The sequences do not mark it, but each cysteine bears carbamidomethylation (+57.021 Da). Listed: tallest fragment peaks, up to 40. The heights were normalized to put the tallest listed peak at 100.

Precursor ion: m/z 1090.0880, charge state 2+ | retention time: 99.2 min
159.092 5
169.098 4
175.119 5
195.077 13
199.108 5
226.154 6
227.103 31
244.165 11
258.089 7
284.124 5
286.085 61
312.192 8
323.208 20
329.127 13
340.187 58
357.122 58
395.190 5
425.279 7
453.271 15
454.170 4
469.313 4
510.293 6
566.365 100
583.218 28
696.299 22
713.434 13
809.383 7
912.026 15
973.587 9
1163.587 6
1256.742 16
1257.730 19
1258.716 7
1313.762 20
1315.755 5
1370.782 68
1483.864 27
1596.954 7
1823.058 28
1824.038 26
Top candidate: (fo)-CPAPELLGGPSVFLFPPKPK 85%
Modified residues: formylation on the N-terminus
Monoisotopic mass: 2178.1547 Da
Error: +3.1 ppm
Explained intensity: 86%
Bonds covered: 12 of 19
Order not shown by the fragments: C1-P2, P4-E5, P10-V12, F13-L14, P17-K18, P19-K20
Ions assigned:
m/z 244.165: y2+
m/z 469.313: y4+
m/z 566.365: y5+
m/z 713.434: y6+
m/z 973.587: y8+
m/z 1256.742: y11+
m/z 1313.762: y12+
m/z 1370.782: y13+
m/z 1483.864: y14+
m/z 1596.954: y15+
m/z 1823.058: y17+
m/z 912.026: y17++
m/z 286.085: b2+
m/z 357.122: b3+
m/z 583.218: b5+
m/z 696.299: b6+
m/z 809.383: b7+
m/z 226.154: y2-H2O+
m/z 258.089: a2+
m/z 329.127: a3+
m/z 169.098: internal PA
m/z 199.108: internal PE-CO
m/z 227.103: internal PE
m/z 323.208: internal PPK
m/z 340.187: internal PEL
m/z 395.190: internal PAPE
m/z 453.271: internal PELL
m/z 510.293: internal PELLG

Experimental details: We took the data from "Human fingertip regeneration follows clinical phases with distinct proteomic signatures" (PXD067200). The sample under study is from Homo sapiens. Sample details: material: wound fluid; clinical group: fingertip amputation wound; treatment: silicone finger cap. The protein sample was treated with trypsin for digestion. Instrument used: Q Exactive HF.